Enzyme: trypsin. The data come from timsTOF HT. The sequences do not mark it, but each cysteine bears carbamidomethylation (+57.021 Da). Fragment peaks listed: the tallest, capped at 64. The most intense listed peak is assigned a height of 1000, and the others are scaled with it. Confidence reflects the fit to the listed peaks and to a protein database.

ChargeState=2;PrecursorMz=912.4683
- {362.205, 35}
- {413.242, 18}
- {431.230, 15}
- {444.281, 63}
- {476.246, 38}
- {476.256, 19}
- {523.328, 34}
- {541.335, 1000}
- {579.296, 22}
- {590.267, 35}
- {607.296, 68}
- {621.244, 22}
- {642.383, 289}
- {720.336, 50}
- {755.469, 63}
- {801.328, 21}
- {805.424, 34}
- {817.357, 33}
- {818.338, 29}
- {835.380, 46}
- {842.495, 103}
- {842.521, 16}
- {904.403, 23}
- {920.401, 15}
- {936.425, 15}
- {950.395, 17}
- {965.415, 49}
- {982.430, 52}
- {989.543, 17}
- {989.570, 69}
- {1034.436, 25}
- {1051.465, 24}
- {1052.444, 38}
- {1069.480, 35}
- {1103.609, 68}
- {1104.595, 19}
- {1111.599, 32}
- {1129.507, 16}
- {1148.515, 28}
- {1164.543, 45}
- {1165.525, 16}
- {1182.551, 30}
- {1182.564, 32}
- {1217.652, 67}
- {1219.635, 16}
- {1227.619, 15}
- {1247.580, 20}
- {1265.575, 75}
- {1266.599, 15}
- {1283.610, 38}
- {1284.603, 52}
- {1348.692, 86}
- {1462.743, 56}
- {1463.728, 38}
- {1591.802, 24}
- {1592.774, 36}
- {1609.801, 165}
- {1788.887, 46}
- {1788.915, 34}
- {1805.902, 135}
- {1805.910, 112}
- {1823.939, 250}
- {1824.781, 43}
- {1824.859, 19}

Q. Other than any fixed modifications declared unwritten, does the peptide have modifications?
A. No, nothing to report.

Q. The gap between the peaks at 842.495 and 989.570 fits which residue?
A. gap=147.075; residue=phenylalanine (F); residue mass=147.068

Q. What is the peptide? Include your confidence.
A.
#1 TLFNMNNFSITPPLSK (99%)

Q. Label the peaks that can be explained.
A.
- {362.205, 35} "b3+"
- {413.242, 18} "y8-NH3++"
- {431.230, 15} "unknown"
- {444.281, 63} "y4+"
- {476.246, 38} "b4+"
- {476.256, 19} "unknown"
- {523.328, 34} "y5-H2O+"
- {541.335, 1000} "y5+"
- {579.296, 22} "a5+"
- {590.267, 35} "b5-NH3+"
- {607.296, 68} "b5+"
- {621.244, 22} "unknown"
- {642.383, 289} "y6+"
- {720.336, 50} "unknown"
- {755.469, 63} "y7+"
- {801.328, 21} "unknown"
- {805.424, 34} "unknown"
- {817.357, 33} "b7-H2O+"
- {818.338, 29} "b7-NH3+"
- {835.380, 46} "b7+"
- {842.495, 103} "y8+"
- {842.521, 16} "unknown"
- {904.403, 23} "unknown"
- {920.401, 15} "unknown"
- {936.425, 15} "unknown"
- {950.395, 17} "unknown"
- {965.415, 49} "b8-NH3+"
- {982.430, 52} "unknown"
- {989.543, 17} "unknown"
- {989.570, 69} "y9+"
- {1034.436, 25} "unknown"
- {1051.465, 24} "b9-H2O+"
- {1052.444, 38} "b9-NH3+"
- {1069.480, 35} "b9+"
- {1103.609, 68} "y10+"
- {1104.595, 19} "unknown"
- {1111.599, 32} "unknown"
- {1129.507, 16} "unknown"
- {1148.515, 28} "unknown"
- {1164.543, 45} "b10-H2O+"
- {1165.525, 16} "b10-NH3+"
- {1182.551, 30} "unknown"
- {1182.564, 32} "b10+"
- {1217.652, 67} "y11+"
- {1219.635, 16} "unknown"
- {1227.619, 15} "unknown"
- {1247.580, 20} "unknown"
- {1265.575, 75} "unknown"
- {1266.599, 15} "b11-NH3+"
- {1283.610, 38} "b11+"
- {1284.603, 52} "b11+ iso1"
- {1348.692, 86} "y12+"
- {1462.743, 56} "y13+"
- {1463.728, 38} "unknown"
- {1591.802, 24} "y14-H2O+"
- {1592.774, 36} "y14-NH3+"
- {1609.801, 165} "y14+"
- {1788.887, 46} "unknown"
- {1788.915, 34} "unknown"
- {1805.902, 135} "unknown"
- {1805.910, 112} "unknown"
- {1823.939, 250} "precursor+"
- {1824.781, 43} "unknown"
- {1824.859, 19} "unknown"

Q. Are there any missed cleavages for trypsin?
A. Count: 0.

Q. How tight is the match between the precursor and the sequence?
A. A theoretical m/z of 912.4717 puts the error at -3.7 ppm.

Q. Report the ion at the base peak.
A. Ion y5+ is the peak at m/z 541.335: the last 5 residues (PPLSK), charge 1+.